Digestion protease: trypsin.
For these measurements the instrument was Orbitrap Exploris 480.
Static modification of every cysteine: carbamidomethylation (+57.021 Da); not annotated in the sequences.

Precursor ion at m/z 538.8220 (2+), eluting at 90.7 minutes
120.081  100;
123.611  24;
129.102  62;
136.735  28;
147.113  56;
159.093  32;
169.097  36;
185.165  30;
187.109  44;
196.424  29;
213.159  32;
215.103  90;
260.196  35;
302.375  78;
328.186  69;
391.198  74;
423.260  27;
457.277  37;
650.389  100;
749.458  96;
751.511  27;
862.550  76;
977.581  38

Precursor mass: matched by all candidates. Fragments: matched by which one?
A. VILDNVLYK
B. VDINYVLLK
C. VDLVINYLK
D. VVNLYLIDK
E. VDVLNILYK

C
For the b and y ions, the match counts are 4 for A, 7 for B, 9 for C, 2 for D and 6 for E.

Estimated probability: 99%
Annotated peaks:
mz,ion
129.102,y1-H2O
147.113,y1
185.165,int(LV-CO)
187.109,a2
213.159,int(LV)
215.103,b2
260.196,y2
328.186,b3
391.198,int(INY)
423.260,y3
650.389,y5
749.458,y6
862.550,y7
977.581,y8